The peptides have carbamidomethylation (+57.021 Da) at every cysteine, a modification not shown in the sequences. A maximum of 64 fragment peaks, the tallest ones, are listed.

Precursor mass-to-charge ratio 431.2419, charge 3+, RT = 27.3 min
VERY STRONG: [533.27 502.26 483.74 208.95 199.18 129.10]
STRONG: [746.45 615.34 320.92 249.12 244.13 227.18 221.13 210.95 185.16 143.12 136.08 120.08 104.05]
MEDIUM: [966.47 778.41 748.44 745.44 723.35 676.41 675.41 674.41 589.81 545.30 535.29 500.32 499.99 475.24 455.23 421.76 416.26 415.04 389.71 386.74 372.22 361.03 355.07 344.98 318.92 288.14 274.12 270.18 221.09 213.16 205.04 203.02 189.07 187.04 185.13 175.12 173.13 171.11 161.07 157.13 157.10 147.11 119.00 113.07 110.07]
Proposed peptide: ILVGMYDKKPAG, high
PTMs: none | Elemental formula: C59H98N14O16S | Calculated monoisotopic mass: 1290.7006 Da | Precursor error: +2.5 ppm | Protein: Breast cancer anti-estrogen resistance protein 1 (BCAR1, P56945) | Protein positions: 62-73 | Observed mass: 1290.704 Da
Peak labels: 244.13 (y_3+), 372.22 (y_4+), 500.32 (y_5+), 615.34 (y_6+), 778.41 (y_7+), 389.71 (y_7++), 455.23 (y_8++), 966.47 (y_9+), 483.74 (y_9++), 533.27 (y_10++), 589.81 (y_11++), 227.18 (b_2+), 199.18 (a_2+), 270.18 (int. LVG), 288.14 (int. VGM), 535.29 (int. YDKK), 104.05 (imm(M)), 136.08 (imm(Y))

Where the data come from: Sample: Homo sapiens. Ions fragmented via HCD.